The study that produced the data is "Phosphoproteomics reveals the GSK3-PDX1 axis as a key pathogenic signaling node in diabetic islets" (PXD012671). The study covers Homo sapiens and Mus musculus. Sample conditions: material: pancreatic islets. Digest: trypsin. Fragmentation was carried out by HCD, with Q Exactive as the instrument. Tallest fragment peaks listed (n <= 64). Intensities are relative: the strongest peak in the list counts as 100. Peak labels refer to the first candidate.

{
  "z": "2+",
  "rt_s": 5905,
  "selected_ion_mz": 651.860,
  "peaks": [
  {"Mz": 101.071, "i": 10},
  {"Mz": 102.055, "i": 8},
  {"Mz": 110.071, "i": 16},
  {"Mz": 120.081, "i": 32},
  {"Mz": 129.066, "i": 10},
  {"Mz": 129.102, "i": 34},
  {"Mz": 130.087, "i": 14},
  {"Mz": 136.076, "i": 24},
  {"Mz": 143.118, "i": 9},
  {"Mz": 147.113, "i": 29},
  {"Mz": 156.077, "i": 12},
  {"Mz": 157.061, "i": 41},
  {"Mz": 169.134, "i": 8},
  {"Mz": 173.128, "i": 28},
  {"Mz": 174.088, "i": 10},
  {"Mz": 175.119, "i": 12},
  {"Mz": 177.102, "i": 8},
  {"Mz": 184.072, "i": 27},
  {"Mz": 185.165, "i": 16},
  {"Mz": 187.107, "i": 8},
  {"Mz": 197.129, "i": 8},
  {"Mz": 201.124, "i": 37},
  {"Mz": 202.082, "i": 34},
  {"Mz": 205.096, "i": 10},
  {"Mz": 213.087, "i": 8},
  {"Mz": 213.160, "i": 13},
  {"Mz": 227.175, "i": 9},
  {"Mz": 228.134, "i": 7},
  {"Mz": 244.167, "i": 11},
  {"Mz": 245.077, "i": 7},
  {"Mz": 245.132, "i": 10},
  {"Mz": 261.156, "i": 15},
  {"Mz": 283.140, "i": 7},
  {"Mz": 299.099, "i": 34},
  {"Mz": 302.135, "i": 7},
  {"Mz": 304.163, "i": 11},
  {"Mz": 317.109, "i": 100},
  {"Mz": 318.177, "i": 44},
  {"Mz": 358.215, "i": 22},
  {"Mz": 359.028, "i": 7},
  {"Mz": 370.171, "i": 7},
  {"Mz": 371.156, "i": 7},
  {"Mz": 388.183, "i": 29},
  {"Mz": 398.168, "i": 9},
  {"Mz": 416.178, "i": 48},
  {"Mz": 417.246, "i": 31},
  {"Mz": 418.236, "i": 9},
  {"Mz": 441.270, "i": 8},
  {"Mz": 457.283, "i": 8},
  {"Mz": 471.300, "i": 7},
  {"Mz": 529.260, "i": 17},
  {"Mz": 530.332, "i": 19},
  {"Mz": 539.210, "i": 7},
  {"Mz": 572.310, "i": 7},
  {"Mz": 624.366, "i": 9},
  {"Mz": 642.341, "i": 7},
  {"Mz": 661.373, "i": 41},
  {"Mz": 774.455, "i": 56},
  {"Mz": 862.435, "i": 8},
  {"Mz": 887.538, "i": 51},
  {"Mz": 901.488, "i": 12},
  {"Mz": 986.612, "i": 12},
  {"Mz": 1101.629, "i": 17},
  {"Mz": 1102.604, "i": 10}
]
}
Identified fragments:
129.102: y1-H2O
130.087: y1-NH3
147.113: y1
174.088: a2
184.072: b2-H2O
185.165: internal VI-CO
202.082: b2
213.160: internal VI
227.175: internal II
245.132: internal IM
261.156: y2
299.099: b3-H2O
302.135: internal SDV
317.109: b3
318.177: y3
358.215: internal IIM
388.183: a4
398.168: b4-H2O
416.178: b4
417.246: y4
441.270: internal DVII
457.283: internal VIIM
471.300: internal IIML
529.260: b5
530.332: y5
642.341: b6
661.373: y6
774.455: y7
887.538: y8
986.612: y9
1101.629: y10
Hits:
  [+57.0215]-GSDVIIMLVGNK, 0.70
  something else, 0.30